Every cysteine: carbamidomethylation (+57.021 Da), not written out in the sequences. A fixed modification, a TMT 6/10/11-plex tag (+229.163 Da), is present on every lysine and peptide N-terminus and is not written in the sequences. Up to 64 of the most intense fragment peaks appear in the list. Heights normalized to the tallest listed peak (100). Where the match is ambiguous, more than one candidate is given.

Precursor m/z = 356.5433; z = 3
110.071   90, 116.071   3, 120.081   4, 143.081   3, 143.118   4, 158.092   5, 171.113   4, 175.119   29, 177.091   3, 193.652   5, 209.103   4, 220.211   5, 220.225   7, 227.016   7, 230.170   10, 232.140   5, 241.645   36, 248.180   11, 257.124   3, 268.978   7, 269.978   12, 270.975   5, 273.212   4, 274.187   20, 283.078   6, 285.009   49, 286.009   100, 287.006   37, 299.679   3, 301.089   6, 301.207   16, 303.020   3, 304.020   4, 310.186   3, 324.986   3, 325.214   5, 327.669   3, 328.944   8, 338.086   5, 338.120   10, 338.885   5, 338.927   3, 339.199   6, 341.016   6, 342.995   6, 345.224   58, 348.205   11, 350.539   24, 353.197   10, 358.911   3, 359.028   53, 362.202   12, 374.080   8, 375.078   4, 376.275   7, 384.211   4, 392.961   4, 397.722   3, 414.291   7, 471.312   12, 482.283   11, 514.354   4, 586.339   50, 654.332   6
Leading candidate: AIGDHAVR
Estimated confidence: very strong
Modified residues: only the fixed ones | Elemental formula: C43[13C]4H79N14[15N]O13 | Precursor error: -0.5 ppm | Backbone bonds with an ion: 7 of 7 | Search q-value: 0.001 | Precursor neutral mass: 1066.608 Da | Order not shown by the fragments: none
Fragment annotation:
- 110.07: imm. H
- 143.12: int(IG-CO)
- 158.09: y1-NH3+
- 171.11: int(IG)
- 175.12: y1+
- 209.10: int(HA)
- 230.17: whole tag
- 241.65: y4++
- 273.21: a1+
- 274.19: y2+
- 301.21: b1+
- 327.67: y6++
- 345.22: y3+
- 350.54: precursor-H2O+++
- 353.20: b5-H2O++
- 362.20: b5++
- 384.21: y7++
- 397.72: b6++
- 414.29: b2+
- 471.31: b3+
- 482.28: y4+
- 586.34: b4+
- 654.33: y6+

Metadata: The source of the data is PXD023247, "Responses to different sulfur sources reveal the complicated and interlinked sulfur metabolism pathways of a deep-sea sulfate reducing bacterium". Source species: Oceanidesulfovibrio marinus. Experimental condition: run type: fraction series; strain: CS1; material: cells. The peptides come from proteins digested with trypsin. Note that the data were acquired on Q Exactive Plus with HCD fragmentation.